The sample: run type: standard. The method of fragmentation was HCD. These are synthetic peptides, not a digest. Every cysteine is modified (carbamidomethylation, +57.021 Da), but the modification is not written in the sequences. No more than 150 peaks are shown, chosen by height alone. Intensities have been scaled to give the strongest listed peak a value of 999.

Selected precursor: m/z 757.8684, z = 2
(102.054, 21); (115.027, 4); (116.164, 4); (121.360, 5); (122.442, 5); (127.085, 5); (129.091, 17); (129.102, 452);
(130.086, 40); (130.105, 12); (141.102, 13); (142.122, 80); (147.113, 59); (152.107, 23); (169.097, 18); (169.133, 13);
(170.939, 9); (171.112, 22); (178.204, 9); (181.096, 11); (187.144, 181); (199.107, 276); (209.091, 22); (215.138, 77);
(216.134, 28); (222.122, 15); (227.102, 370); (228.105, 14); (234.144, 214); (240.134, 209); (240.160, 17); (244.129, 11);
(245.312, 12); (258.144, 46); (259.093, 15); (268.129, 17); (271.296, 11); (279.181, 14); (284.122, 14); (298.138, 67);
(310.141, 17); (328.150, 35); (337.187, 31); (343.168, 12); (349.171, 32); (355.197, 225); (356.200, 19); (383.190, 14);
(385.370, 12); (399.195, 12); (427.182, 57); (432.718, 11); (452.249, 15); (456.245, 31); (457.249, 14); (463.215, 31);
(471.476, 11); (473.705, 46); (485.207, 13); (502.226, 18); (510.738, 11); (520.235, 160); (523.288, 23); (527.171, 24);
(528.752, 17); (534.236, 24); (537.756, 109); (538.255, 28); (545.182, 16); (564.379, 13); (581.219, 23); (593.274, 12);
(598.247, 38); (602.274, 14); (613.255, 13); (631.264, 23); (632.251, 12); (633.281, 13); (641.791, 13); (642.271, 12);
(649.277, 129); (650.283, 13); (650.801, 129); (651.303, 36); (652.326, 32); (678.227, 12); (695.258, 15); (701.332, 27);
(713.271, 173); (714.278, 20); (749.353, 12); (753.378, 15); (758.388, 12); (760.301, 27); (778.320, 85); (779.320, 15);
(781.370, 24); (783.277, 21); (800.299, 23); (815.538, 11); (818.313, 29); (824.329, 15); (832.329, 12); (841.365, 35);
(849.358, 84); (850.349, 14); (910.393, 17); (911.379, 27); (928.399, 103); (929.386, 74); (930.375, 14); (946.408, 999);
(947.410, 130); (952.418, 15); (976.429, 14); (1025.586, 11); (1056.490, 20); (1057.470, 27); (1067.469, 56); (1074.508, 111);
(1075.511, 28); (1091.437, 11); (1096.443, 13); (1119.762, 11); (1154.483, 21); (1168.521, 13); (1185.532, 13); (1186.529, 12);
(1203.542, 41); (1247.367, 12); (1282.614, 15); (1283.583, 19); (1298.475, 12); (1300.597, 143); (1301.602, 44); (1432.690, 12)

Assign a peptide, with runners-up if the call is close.
ITPEKPAEEGNDSK
Probability correct: 0.99
Alternatives: none in contention

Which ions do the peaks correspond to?
946.408  y9
129.102  y1-H2O
227.102  int. PE
199.107  int. TP
355.197  int. PEK
234.144  y2
240.134  int. EK-H2O
187.144  a2
520.235  y5
1300.597  y12
947.410  y9 isotope
649.277  y6
650.801  y12 2+
1074.508  y10
537.756  y10 2+
928.399  y9-H2O
778.320  y7
849.358  y8
215.138  b2
929.386  y9-NH3
298.138  int. PAE
147.113  y1
427.182  int. PAEE
473.705  y9 2+
258.144  int. EK
1301.602  y12 isotope
1203.542  y11
130.086  y1-NH3
598.247  int. PAEEGN
651.303  y12 2+ isotope
328.150  int. TPE
349.171  y3
652.326  int. PEKPAE
456.245  int. TPEK
337.187  int. PEK-H2O
463.215  y4
538.255  y10 2+ isotope
216.134  y2-H2O
1075.511  y10 isotope
760.301  y7-H2O
1057.470  y10-NH3
701.332  y13 2+
523.288  int. PEKPA
631.264  y6-H2O
209.091  int. PE-H2O
171.112  int. TP-CO
102.054  E immonium
1056.490  y10-H2O
356.200  int. PEK isotope
1283.583  y12-NH3
502.226  y5-H2O
169.097  int. PA
528.752  y10-H2O 2+
310.141  int. TPE-H2O
452.249  int. PEKP
259.093  int. EE
779.320  y7 isotope
602.274  y11 2+
228.105  int. PE isotope
457.249  int. TPEK isotope
1185.532  y11-H2O
141.102  int. PA-CO
650.283  y6 isotope
641.791  y12-H2O 2+
593.274  y11-H2O 2+
632.251  y6-NH3
832.329  y8-NH3
1186.529  y11-H2O isotope
749.353  precursor-NH3 2+
130.105  y1-H2O isotope
181.096  int. TP-H2O

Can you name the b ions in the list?
b2.

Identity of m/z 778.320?
For m/z 778.320, the assignment is y7: the last 7 residues (EEGNDSK), charge 1+.

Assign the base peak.
Ion y9 is the peak at m/z 946.408: the last 9 residues (PAEEGNDSK), charge 1+.

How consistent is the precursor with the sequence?
Compared with the calculated m/z (757.8703), the error amounts to -2.5 ppm.